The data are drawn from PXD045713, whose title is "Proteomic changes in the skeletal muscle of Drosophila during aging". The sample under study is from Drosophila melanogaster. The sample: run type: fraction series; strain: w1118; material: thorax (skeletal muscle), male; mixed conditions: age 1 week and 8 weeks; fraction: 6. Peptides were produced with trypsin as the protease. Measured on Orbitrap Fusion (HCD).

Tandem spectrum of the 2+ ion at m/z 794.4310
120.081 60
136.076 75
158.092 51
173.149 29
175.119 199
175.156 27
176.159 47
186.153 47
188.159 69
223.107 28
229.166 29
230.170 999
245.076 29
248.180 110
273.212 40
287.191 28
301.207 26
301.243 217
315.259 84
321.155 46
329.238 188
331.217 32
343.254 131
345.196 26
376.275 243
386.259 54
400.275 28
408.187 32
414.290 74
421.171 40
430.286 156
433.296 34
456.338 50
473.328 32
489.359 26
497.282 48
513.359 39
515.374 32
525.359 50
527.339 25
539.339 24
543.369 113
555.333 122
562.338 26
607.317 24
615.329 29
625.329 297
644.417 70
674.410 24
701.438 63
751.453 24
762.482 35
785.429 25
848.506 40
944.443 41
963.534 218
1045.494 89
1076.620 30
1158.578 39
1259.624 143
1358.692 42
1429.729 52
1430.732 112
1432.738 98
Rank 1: (tmt)-VTITGFDLSSYR, 99%
Modifications: a TMT 6/10/11-plex tag on the N-terminus; Elemental formula: C69[13C]4H115N16[15N]O22; Theoretical neutral mass: 1586.8507 Da; Intensity explained: 62%; Cleavages seen: 9 of 11; Protein match: Protein-tyrosine sulfotransferase (Tpst, Q9VYB7); Protein's organism: Drosophila melanogaster
What each peak is: 120.081 (immonium F); 136.076 (immonium Y); 158.092 (y1-NH3); 175.119 (y1); 230.170 (intact tag); 301.243 (a1); 321.155 (y2-NH3); 329.238 (b1); 408.187 (y3-NH3); 421.171 (TGFD internal); 430.286 (b2); 515.374 (a3); 525.359 (b3-H2O); 543.369 (b3); 607.317 (y5-H2O); 625.329 (y5); 644.417 (b4); 701.438 (b5); 785.429 (precursor-H2O²⁺); 848.506 (b6); 944.443 (y8); 963.534 (b7); 1045.494 (y9); 1076.620 (b8); 1158.578 (y10); 1259.624 (y11)